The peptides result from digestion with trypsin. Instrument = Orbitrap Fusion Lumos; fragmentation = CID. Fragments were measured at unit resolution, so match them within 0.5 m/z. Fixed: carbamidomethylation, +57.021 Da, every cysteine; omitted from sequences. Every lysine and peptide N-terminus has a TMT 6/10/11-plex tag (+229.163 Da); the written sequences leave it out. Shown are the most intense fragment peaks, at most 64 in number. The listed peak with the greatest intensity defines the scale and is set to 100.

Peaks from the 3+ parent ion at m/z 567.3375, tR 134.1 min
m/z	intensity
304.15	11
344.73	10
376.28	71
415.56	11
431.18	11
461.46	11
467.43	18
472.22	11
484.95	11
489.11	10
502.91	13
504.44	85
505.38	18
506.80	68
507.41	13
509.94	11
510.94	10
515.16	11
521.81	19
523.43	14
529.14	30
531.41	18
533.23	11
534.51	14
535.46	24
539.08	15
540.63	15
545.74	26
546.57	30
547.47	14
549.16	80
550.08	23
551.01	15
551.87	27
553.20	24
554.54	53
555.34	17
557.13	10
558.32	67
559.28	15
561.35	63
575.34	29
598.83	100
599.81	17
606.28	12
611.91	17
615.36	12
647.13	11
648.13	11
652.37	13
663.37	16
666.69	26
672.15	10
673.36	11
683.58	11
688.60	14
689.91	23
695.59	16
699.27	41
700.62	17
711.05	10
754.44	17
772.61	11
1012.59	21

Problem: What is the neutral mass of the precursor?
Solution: 1698.991 Da, which is the difference m/z − 1.00728 multiplied by 3.

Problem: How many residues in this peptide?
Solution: It has 12 residues.

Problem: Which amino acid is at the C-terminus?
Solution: K, lysine.

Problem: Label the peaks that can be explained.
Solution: 376.28 y1+, 504.44 y2+, 505.38 y2+ 13C, 506.80 b8++, 554.54 b9-H2O++, 558.32 y3-NH3+, 559.28 y3-NH3+ 13C, 561.35 p-H2O+++, 575.34 y3+, 598.83 b10++, 688.60 y4+, 1012.59 b8+

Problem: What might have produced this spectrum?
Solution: TPTPGSLELAQK
ID confidence: almost certain, 99%